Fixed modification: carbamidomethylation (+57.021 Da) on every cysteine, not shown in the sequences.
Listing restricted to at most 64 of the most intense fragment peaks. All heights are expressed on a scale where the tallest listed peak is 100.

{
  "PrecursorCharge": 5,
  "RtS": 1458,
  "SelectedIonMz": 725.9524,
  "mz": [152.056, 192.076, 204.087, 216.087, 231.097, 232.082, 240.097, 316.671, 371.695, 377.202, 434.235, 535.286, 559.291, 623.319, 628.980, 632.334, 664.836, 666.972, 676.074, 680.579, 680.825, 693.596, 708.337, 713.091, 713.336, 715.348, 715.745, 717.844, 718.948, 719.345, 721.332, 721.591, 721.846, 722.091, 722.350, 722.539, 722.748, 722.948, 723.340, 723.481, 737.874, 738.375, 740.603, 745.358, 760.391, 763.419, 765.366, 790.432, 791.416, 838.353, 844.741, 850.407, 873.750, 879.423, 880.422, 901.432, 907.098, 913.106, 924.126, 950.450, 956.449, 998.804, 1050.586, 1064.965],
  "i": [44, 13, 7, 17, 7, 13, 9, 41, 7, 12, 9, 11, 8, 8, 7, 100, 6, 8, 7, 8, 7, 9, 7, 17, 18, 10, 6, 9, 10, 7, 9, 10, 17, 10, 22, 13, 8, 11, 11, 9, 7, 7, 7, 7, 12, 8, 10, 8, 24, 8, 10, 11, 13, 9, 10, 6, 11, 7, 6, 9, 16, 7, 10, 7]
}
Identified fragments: internal-TE at 231.097, y6 2+ at 316.671, y7-H2O 2+ at 371.695, y4 at 434.235, y5 at 535.286, b11 2+ at 559.291, b12 2+ at 623.319, y6 at 632.334, b13-H2O 2+ at 664.836, p-H2O 5+ at 722.350, p-NH3 5+ at 722.539, y14-H2O 2+ at 723.340, b14 2+ at 737.874, b14 2+ 13C at 738.375, y7 at 760.391, a7 at 763.419, b21 3+ at 765.366, b7 at 791.416, b24 3+ at 850.407, b25 3+ at 879.423, b26 3+ at 913.106, b28 3+ at 998.804
Candidate: TTRPTPHPTGAQTQTTFTTHMPSASTEQPTATSR 90%
Modified residues: none
Formula: C151H241N47O55S
Matched intensity: 44%
Backbone bonds with an ion: 12 of 33
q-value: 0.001
Cleavage: one end was not made by the enzyme
Order not fixed by the main ion series: T1-H7, P8-A11, T13-Q14, T15-M21, P22-A24, A31-R34

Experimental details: Digested with trypsin. Fragmentation was done with HCD.